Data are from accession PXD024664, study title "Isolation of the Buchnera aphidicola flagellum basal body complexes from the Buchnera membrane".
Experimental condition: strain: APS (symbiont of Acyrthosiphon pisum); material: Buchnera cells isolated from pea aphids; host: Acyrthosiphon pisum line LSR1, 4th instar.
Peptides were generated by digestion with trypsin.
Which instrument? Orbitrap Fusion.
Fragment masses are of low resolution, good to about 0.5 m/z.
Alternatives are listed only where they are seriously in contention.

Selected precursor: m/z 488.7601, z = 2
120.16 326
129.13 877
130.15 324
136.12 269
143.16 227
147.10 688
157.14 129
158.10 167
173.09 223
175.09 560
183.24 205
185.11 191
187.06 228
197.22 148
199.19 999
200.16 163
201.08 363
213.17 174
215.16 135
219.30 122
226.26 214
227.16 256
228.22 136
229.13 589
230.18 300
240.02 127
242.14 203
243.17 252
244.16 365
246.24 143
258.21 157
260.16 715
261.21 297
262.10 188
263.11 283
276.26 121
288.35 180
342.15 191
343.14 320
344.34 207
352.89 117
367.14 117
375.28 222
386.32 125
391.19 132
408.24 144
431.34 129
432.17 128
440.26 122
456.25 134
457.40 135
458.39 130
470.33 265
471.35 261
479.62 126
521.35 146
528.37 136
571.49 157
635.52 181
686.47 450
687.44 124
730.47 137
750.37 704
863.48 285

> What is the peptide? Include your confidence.
LIDNLM(+15.99)NK [very strong, 99%]

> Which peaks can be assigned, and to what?
129.13	y1-H2O
147.10	y1
199.19	a2
227.16	b2
243.17	y2-H2O
244.16	y2-NH3
261.21	y2
342.15	b3
391.19	y3-NH3
408.24	y3
456.25	b4
521.35	y4
750.37	y6
863.48	y7

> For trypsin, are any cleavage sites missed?
No.

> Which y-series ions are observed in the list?
y1, y2, y3, y4, y6 and y7.